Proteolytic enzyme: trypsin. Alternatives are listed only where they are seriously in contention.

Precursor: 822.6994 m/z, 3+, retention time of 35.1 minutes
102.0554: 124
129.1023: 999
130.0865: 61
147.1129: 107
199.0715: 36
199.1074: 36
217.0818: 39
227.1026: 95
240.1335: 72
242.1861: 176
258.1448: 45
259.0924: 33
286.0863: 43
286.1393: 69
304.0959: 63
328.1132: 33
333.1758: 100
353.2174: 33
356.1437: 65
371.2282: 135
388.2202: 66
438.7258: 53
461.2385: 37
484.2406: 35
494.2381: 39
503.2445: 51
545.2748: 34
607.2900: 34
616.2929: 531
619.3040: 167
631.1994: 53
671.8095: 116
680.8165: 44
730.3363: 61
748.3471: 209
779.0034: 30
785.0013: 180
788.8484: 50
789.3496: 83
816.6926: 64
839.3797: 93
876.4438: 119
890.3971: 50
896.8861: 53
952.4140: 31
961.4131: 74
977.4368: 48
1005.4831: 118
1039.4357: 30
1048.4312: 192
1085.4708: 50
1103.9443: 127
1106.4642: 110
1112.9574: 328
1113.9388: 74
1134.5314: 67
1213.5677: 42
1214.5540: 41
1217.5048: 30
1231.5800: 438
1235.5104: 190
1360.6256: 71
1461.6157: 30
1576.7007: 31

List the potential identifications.
LKEC[+71.0371]EDTSEEPEEKEGTQGEK
Reliability: fairly high, 90%
Close rivals: none in contention

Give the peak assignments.
* 102.0554 = Imm-E
* 129.1023 = y1-H2O
* 130.0865 = y1-NH3
* 147.1129 = y1
* 199.0715 = int. DT-H2O
* 199.1074 = int. EP-CO
* 217.0818 = int. DT
* 227.1026 = int. EP
* 242.1861 = b2
* 258.1448 = y2-H2O
* 259.0924 = int. EE
* 286.0863 = int. EC[+71.0371]-H2O
* 304.0959 = int. EC[+71.0371]
* 333.1758 = y3
* 353.2174 = b3-H2O
* 356.1437 = int. EEP
* 371.2282 = b3
* 438.7258 = y8++
* 461.2385 = y4
* 484.2406 = int. PEEK
* 494.2381 = y9-H2O++
* 503.2445 = y9++
* 545.2748 = b4
* 607.2900 = y11-H2O++
* 616.2929 = y11++
* 619.3040 = y6
* 671.8095 = y12-H2O++
* 680.8165 = y12++
* 730.3363 = y7-H2O
* 748.3471 = y7
* 785.0013 = y20+++
* 788.8484 = y14++
* 789.3496 = b6
* 816.6926 = p-H2O+++
* 839.3797 = y15++
* 876.4438 = y8
* 890.3971 = b7
* 896.8861 = y16++
* 952.4140 = y17-H2O++
* 961.4131 = y17++
* 977.4368 = b8
* 1005.4831 = y9
* 1039.4357 = y18-H2O++
* 1048.4312 = y18++
* 1103.9443 = y19-H2O++
* 1106.4642 = b9
* 1112.9574 = y19++
* 1134.5314 = y10
* 1213.5677 = y11-H2O
* 1214.5540 = y11-NH3
* 1217.5048 = b10-H2O
* 1231.5800 = y11
* 1235.5104 = b10
* 1360.6256 = y12
* 1461.6157 = b12
* 1576.7007 = y14